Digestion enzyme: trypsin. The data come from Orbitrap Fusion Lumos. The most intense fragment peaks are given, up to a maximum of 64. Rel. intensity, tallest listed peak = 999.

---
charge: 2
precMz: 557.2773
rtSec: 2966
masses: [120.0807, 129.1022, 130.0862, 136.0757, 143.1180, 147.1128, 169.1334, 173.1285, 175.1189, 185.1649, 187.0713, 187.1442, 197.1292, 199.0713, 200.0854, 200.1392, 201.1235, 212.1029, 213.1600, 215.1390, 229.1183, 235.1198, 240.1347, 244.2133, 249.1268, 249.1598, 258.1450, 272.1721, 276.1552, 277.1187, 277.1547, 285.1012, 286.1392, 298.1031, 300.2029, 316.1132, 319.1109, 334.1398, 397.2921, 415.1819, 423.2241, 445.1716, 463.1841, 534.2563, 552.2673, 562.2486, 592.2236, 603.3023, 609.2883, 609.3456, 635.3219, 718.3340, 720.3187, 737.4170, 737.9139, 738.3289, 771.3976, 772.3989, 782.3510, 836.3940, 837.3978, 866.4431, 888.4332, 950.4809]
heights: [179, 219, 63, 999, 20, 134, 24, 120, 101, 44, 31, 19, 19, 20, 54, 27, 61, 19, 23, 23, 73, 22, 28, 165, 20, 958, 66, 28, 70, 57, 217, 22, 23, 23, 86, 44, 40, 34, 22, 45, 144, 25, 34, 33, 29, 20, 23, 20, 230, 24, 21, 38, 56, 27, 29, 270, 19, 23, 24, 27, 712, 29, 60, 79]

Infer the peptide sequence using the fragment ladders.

The neutral mass calculated from the precursor m/z 557.2773 and charge 2+ is 1112.540 Da.

Starting from water plus a proton (19.018), the y series reads from the C-terminus:
y1 147.1128: +128.0950 = K
y2 276.1552: +129.0424 = E
y3 423.2241: +147.0689 = F
y4 552.2673: +129.0432 = E
y5 609.2883: +57.0210 = G
y6 738.3289: +129.0406 = E
y7 837.3978: +99.0689 = V
y8 950.4809: +113.0831 = L/I
Delta mass, final y ion to intact peptide (MH+): 163.07 = Y

This spectrum was matched to YIVEGEFEK, which has a computed mass of 1112.539 Da. These steps cannot tell L from I.

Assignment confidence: 0.99
Peaks accounted for: immonium F (120.0807) | y1-H2O (129.1022) | y1-NH3 (130.0862) | immonium Y (136.0757) | y1 (147.1128) | int(IV-CO) (185.1649) | int(EG) (187.0713) | int(VE-CO) (201.1235) | int(IV) (213.1600) | int(VE) (229.1183) | a2 (249.1598) | y2-H2O (258.1450) | y2 (276.1552) | int(EF) (277.1187) | b2 (277.1547) | int(VEG) (286.1392) | int(EGE-H2O) (298.1031) | int(EGE) (316.1132) | int(GEF) (334.1398) | int(VEGE) (415.1819) | y3 (423.2241) | int(EGEF) (463.1841) | y4-H2O (534.2563) | y4 (552.2673) | y5 (609.2883) | y6-H2O (720.3187) | y6 (738.3289) | y7 (837.3978) | y8 (950.4809)